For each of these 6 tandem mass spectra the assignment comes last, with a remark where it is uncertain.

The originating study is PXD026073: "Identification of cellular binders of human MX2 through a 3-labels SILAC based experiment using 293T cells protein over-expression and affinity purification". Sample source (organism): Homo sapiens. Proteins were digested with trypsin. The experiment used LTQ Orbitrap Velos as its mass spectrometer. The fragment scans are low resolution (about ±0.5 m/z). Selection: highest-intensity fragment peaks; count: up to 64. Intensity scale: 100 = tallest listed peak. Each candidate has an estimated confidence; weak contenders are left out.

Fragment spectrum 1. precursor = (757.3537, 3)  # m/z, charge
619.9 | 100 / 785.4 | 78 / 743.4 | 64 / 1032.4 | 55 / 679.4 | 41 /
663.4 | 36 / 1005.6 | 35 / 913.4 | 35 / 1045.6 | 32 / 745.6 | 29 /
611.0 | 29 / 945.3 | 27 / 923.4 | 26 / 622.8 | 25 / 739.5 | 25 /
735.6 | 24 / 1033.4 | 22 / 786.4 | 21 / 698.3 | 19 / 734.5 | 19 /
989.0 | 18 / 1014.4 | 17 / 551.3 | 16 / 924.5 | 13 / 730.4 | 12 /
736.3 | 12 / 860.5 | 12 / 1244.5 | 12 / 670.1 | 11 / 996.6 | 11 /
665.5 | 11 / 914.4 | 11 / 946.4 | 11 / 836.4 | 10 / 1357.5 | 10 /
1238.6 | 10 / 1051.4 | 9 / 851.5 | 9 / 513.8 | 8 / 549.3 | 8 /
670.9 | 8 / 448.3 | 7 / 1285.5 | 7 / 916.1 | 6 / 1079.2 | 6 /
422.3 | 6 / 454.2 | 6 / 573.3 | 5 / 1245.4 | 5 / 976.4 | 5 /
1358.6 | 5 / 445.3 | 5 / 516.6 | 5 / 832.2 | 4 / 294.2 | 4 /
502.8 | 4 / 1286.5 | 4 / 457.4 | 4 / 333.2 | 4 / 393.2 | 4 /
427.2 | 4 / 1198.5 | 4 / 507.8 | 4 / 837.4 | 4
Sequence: IFC[Carbamidomethyl]C[Carbamidomethyl]HGGLSPDLQSM[Oxidation]EQIR[Label:13C(6)]
Estimated probability: 99%
Share of listed intensity explained: 79%
Cleavages seen: 13 of 18
What each peak is: 294.2 is y(2)+; 422.3 is y(3)+; 457.4 is y(7)++; 507.8 is b(9)-H2O++; 513.8 is y(8)++; 516.6 is b(9)++; 551.3 is y(4)+; 611.0 is y(10)-H2O++; 619.9 is y(10)++; 622.8 is b(11)++; 663.4 is y(11)++; 679.4 is b(12)++; 698.3 is y(5)+; 734.5 is b(13)-H2O++; 739.5 is y(13)-H2O++; 743.4 is b(13)++; 785.4 is y(6)+; 786.4 is y(6)+ iso1; 832.2 is b(7)+; 836.4 is y(15)-H2O++; 851.5 is b(15)-H2O++; 860.5 is b(15)++; 913.4 is y(7)+; 914.4 is y(7)+ iso1; 945.3 is b(8)+; 946.4 is b(8)+ iso1; 989.0 is b(17)++; 996.6 is y(17)-H2O++; 1005.6 is y(17)++; 1014.4 is b(9)-H2O+; 1032.4 is b(9)+; 1033.4 is b(9)+ iso1; 1045.6 is b(18)++; 1079.2 is y(18)++; 1238.6 is y(10)+; 1244.5 is b(11)+; 1245.4 is b(11)+ iso1; 1357.5 is b(12)+; 1358.6 is b(12)+ iso1

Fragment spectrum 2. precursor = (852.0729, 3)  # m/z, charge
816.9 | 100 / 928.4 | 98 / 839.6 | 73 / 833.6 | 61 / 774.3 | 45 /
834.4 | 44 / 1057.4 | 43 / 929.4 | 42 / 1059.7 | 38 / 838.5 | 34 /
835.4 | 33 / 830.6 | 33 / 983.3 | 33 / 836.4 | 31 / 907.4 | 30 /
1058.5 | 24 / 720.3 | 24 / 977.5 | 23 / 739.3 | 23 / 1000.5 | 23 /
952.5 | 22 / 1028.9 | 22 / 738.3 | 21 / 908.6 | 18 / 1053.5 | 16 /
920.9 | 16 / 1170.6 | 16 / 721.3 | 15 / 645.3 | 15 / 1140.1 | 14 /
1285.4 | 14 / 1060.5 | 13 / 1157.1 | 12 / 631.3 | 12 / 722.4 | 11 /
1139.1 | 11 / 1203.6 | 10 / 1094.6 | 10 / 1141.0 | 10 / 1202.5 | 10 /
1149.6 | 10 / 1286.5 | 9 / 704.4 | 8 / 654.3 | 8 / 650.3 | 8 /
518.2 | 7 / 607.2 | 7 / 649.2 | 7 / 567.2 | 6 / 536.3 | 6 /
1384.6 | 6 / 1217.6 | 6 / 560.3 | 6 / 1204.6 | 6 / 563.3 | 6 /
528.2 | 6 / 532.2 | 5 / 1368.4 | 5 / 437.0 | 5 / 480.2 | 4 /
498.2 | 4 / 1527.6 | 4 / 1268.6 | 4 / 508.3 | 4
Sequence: LC[Carbamidomethyl]YVALDFEQEMATAASSSSLEK[Label:2H(4)]
Estimated probability: 90%
Share of listed intensity explained: 14%
Cleavages seen: 10 of 22
What each peak is: 437.0 is b(3)+; 480.2 is y(4)+; 508.3 is a(4)+; 518.2 is b(4)-H2O+; 528.2 is y(11)++; 536.3 is b(4)+; 567.2 is y(5)+; 607.2 is b(5)+; 649.2 is y(13)-H2O++; 654.3 is y(6)+; 720.3 is b(6)+; 907.4 is b(16)++; 1028.9 is b(19)-H2O++; 1059.7 is y(20)++; 1202.5 is b(22)++

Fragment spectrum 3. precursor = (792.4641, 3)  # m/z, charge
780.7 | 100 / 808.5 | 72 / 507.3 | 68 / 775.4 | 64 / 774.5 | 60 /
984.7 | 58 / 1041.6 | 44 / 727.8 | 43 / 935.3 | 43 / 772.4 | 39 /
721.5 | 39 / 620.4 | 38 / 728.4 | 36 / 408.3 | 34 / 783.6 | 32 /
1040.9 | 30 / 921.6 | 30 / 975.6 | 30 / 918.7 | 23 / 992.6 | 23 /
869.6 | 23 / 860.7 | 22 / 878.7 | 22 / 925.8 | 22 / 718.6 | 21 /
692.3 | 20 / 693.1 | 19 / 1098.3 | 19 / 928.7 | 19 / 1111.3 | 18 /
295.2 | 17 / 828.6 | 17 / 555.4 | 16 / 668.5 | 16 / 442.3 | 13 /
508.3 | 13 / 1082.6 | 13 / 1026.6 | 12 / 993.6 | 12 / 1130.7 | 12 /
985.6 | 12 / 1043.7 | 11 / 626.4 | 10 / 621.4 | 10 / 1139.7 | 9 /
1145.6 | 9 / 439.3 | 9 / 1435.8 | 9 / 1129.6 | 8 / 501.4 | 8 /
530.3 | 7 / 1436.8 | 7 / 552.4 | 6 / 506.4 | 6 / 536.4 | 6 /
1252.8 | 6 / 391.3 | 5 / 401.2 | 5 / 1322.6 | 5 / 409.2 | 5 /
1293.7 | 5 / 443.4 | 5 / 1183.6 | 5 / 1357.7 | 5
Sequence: K[Label:2H(4)]PLVIIAEDVDGEALSTLVLNR[Label:13C(6)]
Estimated probability: 99%
Share of listed intensity explained: 51%
Cleavages seen: 13 of 21
What each peak is: 295.2 is y(2)+; 391.3 is y(3)-NH3+; 408.3 is y(3)+; 409.2 is y(3)+ iso1; 442.3 is b(4)+; 443.4 is b(4)+ iso1; 507.3 is y(4)+; 508.3 is y(4)+ iso1; 555.4 is b(5)+; 620.4 is y(5)+; 621.4 is y(5)+ iso1; 668.5 is b(6)+; 692.3 is b(13)++; 721.5 is y(6)+; 727.8 is b(14)++; 808.5 is y(7)+; 869.6 is b(17)-H2O++; 878.7 is b(17)++; 921.6 is y(8)+; 935.3 is b(18)++; 975.6 is y(9)-NH3+ or b(19)-H2O++; 984.7 is b(19)++; 992.6 is y(9)+; 993.6 is y(9)+ iso1; 1040.9 is b(20)++; 1082.6 is b(10)+; 1098.3 is b(21)++; 1293.7 is y(12)+

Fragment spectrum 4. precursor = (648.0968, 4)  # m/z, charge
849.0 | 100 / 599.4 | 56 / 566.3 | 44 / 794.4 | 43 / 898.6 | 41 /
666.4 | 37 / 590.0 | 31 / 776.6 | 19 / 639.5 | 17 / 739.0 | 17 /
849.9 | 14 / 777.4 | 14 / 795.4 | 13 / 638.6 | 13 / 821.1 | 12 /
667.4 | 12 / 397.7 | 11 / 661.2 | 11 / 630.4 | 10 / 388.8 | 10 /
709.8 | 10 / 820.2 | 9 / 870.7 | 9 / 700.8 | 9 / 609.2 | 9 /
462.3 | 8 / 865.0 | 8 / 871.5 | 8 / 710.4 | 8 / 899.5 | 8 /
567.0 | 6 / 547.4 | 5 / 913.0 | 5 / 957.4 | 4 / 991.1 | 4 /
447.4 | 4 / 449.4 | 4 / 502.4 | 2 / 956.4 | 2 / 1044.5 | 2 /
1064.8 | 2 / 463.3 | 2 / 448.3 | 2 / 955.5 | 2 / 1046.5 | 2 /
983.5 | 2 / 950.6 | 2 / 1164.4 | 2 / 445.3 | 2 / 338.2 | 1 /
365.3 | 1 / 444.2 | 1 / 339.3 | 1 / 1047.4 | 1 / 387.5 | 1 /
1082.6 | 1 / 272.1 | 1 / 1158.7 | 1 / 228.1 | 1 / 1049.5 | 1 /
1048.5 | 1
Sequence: VGAVDADK[Label:2H(4)]HHSLGGQYGVQGFPTIK[Label:2H(4)]
Estimated probability: 90%
Share of listed intensity explained: 63%
Cleavages seen: 8 of 24
What each peak is: 397.7 is y(7)++; 447.4 is y(8)++; 449.4 is b(9)++; 462.3 is y(4)+; 463.3 is y(4)+ iso1; 547.4 is b(16)+++; 566.3 is b(17)+++; 599.4 is b(18)+++; 609.2 is y(5)+; 661.2 is b(20)+++; 666.4 is y(6)+; 667.4 is y(6)+ iso1; 739.0 is b(15)++; 794.4 is y(7)+; 795.4 is y(7)+ iso1; 820.2 is b(16)++; 849.0 is b(17)++; 898.6 is b(18)++; 991.1 is b(20)++

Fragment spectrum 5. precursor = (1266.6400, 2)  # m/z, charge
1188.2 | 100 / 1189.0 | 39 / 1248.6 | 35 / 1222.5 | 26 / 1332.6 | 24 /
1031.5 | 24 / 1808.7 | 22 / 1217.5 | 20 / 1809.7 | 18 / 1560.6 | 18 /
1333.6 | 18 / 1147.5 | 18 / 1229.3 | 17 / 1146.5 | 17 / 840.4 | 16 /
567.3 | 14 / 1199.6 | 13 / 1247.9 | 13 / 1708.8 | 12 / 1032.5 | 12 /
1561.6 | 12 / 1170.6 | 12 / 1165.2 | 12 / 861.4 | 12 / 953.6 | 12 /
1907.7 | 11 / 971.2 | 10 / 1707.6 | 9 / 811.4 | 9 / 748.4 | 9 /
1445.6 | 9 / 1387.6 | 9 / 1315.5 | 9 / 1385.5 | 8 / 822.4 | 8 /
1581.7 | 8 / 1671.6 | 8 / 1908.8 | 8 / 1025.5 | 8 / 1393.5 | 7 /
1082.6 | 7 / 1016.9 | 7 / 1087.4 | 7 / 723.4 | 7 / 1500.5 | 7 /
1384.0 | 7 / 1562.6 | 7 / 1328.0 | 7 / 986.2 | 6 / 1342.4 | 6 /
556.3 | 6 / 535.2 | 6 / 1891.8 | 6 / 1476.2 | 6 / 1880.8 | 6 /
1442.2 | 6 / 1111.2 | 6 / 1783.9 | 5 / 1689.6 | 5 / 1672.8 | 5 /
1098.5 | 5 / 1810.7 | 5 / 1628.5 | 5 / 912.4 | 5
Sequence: GVPQIEVTFDIDAN[Deamidated]GILNVTATDK with an M+1 precursor
Estimated probability: 85%
Alternatives: other 15%
Share of listed intensity explained: 53%
Cleavages seen: 13 of 23
What each peak is: 535.2 is y(5)+; 748.4 is y(7)+; 861.4 is y(8)+; 953.6 is b(9)-H2O+; 1031.5 is y(10)+; 1032.5 is y(10)+ iso1; 1146.5 is y(11)+; 1188.2 is y(22)++; 1199.6 is b(11)+; 1217.5 is y(12)+; 1315.5 is y(13)-NH3+; 1332.6 is y(13)+; 1333.6 is y(13)+ iso1; 1385.5 is b(13)+; 1445.6 is y(14)+; 1500.5 is b(14)+; 1560.6 is y(15)+; 1561.6 is y(15)+ iso1; 1689.6 is y(16)-H2O+; 1707.6 is y(16)+; 1708.8 is y(16)+ iso1; 1783.9 is b(17)+; 1808.7 is y(17)+; 1809.7 is y(17)+ iso1; 1880.8 is b(18)-NH3+; 1907.7 is y(18)+; 1908.8 is y(18)+ iso1

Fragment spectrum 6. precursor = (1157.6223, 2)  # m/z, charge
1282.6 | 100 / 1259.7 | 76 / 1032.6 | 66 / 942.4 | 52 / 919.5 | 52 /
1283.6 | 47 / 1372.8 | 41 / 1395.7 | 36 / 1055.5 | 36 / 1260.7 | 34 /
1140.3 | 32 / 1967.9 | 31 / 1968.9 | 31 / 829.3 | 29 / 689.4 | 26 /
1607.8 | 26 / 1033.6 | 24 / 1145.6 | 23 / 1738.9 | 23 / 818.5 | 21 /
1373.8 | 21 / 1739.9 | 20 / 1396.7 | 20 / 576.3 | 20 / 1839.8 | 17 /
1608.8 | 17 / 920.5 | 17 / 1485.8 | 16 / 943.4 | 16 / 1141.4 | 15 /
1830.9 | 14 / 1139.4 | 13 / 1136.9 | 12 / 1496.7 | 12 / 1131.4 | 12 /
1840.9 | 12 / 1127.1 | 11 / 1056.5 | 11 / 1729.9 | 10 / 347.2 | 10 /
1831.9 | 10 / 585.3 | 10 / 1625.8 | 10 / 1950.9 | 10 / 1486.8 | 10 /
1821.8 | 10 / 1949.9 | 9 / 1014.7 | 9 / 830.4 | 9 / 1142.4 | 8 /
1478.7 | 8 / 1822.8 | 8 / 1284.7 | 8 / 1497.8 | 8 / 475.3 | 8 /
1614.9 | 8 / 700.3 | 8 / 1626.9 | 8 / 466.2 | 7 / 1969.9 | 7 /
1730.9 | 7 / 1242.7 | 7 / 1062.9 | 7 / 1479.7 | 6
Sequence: [Carbamidomethyl]-DPTLTDELLNILTELTQLSK
Estimated probability: 70%
Alternatives: other 30%
What each peak is: 347.2 is y(3)+; 466.2 is b(4)-H2O+; 475.3 is y(4)+; 576.3 is y(5)+; 585.3 is b(5)+; 689.4 is y(6)+; 700.3 is b(6)+; 818.5 is y(7)+; 829.3 is b(7)+; 830.4 is b(7)+ iso1; 919.5 is y(8)+; 920.5 is y(8)+ iso1; 942.4 is b(8)+; 943.4 is b(8)+ iso1; 1032.6 is y(9)+; 1033.6 is y(9)+ iso1; 1055.5 is b(9)+; 1056.5 is b(9)+ iso1; 1145.6 is y(10)+; 1242.7 is y(11)-NH3+; 1259.7 is y(11)+; 1260.7 is y(11)+ iso1; 1282.6 is b(11)+; 1283.6 is b(11)+ iso1; 1372.8 is y(12)+; 1373.8 is y(12)+ iso1; 1395.7 is b(12)+; 1396.7 is b(12)+ iso1; 1478.7 is b(13)-H2O+; 1485.8 is y(13)+; 1486.8 is y(13)+ iso1; 1496.7 is b(13)+; 1497.8 is b(13)+ iso1; 1607.8 is b(14)-H2O+; 1614.9 is y(14)+; 1625.8 is b(14)+; 1626.9 is b(14)+ iso1; 1729.9 is y(15)+; 1730.9 is y(15)+ iso1; 1738.9 is b(15)+; 1739.9 is b(15)+ iso1; 1830.9 is y(16)+; 1831.9 is y(16)+ iso1; 1839.8 is b(16)+; 1840.9 is b(16)+ iso1; 1949.9 is b(17)-H2O+; 1950.9 is b(17)-H2O+ iso1; 1967.9 is b(17)+; 1968.9 is b(17)+ iso1